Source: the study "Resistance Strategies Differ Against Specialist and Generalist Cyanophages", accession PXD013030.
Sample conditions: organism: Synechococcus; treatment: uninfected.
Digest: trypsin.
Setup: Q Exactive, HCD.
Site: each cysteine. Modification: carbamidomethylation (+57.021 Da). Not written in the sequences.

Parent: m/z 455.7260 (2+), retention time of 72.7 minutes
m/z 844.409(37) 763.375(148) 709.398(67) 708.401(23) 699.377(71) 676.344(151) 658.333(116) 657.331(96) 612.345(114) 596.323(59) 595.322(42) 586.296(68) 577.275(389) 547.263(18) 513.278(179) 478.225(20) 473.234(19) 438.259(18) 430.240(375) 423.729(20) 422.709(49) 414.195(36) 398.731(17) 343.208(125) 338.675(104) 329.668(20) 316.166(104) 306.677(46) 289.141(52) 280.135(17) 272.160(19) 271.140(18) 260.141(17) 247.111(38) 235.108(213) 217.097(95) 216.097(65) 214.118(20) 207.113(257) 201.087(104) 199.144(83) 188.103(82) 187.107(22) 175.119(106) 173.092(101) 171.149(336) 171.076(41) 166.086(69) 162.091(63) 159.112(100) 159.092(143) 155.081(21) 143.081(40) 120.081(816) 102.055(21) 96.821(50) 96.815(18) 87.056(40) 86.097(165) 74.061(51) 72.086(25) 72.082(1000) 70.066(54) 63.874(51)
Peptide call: FSVM(ox)SPAR [secure]
Molecular formula: C39H63N11O12S
Error: -0.4 ppm
Matched intensity: 68%
Backbone bonds with an ion: 6 of 7
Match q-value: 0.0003
Identified fragments:
70.066,Imm-P
72.082,Imm-V
120.081,Imm-F
159.112,internal SV-CO
175.119,y1
187.107,internal SV
207.113,a2
217.097,b2-H2O
235.108,b2
247.111,internal VM(ox)
280.135,y5-H2O++
289.141,y5++
306.677,y6-CH4SO++
316.166,b3-H2O
329.668,y6-H2O++
338.675,y6++
343.208,y3
423.729,precursor-CH4SO++
430.240,y4
513.278,y5-CH4SO
577.275,y5
612.345,y6-CH4SO
658.333,y6-H2O
676.344,y6
699.377,y7-CH4SO
763.375,y7